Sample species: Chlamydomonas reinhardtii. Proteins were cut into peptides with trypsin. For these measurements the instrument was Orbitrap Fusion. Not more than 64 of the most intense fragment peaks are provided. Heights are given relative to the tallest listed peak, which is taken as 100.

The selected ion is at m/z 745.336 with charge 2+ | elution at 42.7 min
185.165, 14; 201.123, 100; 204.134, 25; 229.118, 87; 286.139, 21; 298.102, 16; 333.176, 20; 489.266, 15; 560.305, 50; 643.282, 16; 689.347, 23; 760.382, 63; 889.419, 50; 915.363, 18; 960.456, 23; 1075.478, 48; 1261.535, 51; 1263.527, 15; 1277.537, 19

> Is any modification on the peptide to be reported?
No, none to report.

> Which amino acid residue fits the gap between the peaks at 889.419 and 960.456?
The spacing of 71.037 matches alanine (A), whose residue mass is 71.037.

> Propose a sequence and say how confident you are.
1. VEGEDAEAEAGVEGK | secure, 99%

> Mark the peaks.
201.123 a2
204.134 y2
229.118 b2
286.139 b3
333.176 y3
489.266 y5
560.305 y6
689.347 y7
760.382 y8
889.419 y9
960.456 y10
1075.478 y11
1261.535 y13

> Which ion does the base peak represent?
The signal at m/z 201.123 is annotated a2: the first 2 residues (VE), charge 1+, minus CO.